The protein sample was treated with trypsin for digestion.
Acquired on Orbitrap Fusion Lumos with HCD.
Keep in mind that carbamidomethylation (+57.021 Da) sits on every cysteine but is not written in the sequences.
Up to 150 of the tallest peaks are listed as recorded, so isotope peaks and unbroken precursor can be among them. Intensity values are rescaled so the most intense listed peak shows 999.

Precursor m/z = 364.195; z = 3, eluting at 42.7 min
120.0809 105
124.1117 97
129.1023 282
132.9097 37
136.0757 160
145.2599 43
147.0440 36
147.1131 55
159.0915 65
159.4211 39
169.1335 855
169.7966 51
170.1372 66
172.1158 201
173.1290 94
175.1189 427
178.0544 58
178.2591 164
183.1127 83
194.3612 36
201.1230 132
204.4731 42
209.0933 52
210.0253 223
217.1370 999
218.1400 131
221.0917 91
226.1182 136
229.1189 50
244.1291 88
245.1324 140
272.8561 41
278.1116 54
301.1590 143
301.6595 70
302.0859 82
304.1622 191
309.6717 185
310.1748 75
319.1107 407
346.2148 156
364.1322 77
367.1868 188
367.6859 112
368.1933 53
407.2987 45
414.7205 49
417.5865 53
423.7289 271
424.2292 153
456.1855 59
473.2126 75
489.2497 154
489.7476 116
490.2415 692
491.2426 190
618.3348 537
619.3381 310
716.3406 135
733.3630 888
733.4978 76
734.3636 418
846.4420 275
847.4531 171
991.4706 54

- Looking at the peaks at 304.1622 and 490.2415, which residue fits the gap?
  The spacing comes out at 186.0793. That corresponds to tryptophan (W), residue mass 186.0793.

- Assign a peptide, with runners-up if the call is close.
  LMLDKWER [almost certain, 99%]

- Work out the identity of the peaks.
  217.1370,a2
733.3630,y5
490.2415,y3
618.3348,y4
175.1189,y1
734.3636,y5 isotope
619.3381,y4 isotope
846.4420,y6
423.7289,y6++
304.1622,y2
491.2426,y3 isotope
367.1868,y5++
309.6717,y4++
847.4531,y6 isotope
489.2497,y7++
424.2292,y6++ isotope
301.1590,y4-NH3++
245.1324,b2
716.3406,y5-NH3
201.1230,int. LD-CO
218.1400,a2 isotope
489.7476,y7++ isotope
367.6859,y5++ isotope
244.1291,int. DK
473.2126,y3-NH3
310.1748,y4++ isotope
301.6595,y4-NH3++ isotope
159.0915,W immonium
229.1189,int. LD
414.7205,y6-H2O++

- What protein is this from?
  Cytochrome P450 4A10 (Cyp4a10, O88833), residues 167 to 174 (shared; other genes: 2).

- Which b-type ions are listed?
  b2.

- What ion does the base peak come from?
  mz=217.1370; ion=a2; description=the first 2 residues (LM), charge 1+, minus CO